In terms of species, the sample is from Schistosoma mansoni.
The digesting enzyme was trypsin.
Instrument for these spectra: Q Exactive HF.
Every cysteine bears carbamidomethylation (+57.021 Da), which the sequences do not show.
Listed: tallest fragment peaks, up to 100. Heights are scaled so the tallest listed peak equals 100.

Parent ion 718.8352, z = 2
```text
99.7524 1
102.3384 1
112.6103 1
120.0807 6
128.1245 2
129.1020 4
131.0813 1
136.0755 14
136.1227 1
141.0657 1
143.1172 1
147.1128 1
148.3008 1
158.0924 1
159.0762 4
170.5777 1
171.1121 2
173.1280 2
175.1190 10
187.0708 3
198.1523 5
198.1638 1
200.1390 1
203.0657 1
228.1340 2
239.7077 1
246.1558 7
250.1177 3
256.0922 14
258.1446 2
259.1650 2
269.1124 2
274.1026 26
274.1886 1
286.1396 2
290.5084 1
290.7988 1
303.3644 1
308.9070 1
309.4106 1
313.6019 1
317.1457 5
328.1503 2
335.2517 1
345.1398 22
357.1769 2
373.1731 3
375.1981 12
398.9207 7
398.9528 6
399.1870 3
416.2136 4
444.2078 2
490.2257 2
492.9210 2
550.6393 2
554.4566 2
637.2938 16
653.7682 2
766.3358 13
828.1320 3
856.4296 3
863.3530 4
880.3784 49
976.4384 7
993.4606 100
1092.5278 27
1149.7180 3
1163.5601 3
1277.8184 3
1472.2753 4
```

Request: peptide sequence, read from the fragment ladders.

From precursor m/z 718.8352 and charge 2+, the neutral mass comes to 1435.656 Da.

For the y series, read from the C-terminus and start from water plus a proton (19.018):
y1 175.1190: +156.1012 = R
y2 246.1558: +71.0368 = A
y3 375.1981: +129.0423 = E
y4 490.2257: +115.0276 = D
y5 637.2938: +147.0681 = F
y6 766.3358: +129.0420 = E
y7 880.3784: +114.0426 = N
y8 993.4606: +113.0822 = L/I
y9 1092.5278: +99.0672 = V
y10 1163.5601: +71.0323 = A
Remainder from the last y ion to MH+: 273.10 = possibly C(+57.02) + L/I, or S + W

The b ions, taken from the N-terminus, build up from a proton (1.007):
b2 159.0762: +158.0689 = possibly A + S, or G + T
b3 274.1026: +115.0264 = D
b4 345.1398: +71.0372 = A
b5 444.2078: +99.0680 = V

From these steps alone: <gap 158.0689>DAVLNEFDEAR. I and L are not distinguished.

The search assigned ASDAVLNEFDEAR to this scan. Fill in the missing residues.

The gap of 158.0689 is AS, calculated 158.069.
Total: 1435.658 Da calculated, 1435.656 Da from the precursor.

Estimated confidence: 0.99
Assignments:
120.08	immonium F
131.08	a2
141.07	b2-H2O
143.12	int. AV-CO
158.09	y1-NH3
159.08	b2
171.11	int. AV
175.12	y1
187.07	int. DA
200.14	int. LN-CO
203.07	int. SD
228.13	int. LN
246.16	y2
256.09	b3-H2O
274.10	b3
286.14	int. DAV
317.15	a4
345.14	b4
357.18	int. LNE
373.17	int. SDAV
375.20	y3
416.21	a5
444.21	b5
490.23	y4
637.29	y5
766.34	y6
863.35	y7-NH3
880.38	y7
976.44	y8-NH3
993.46	y8
1092.53	y9
1163.56	y10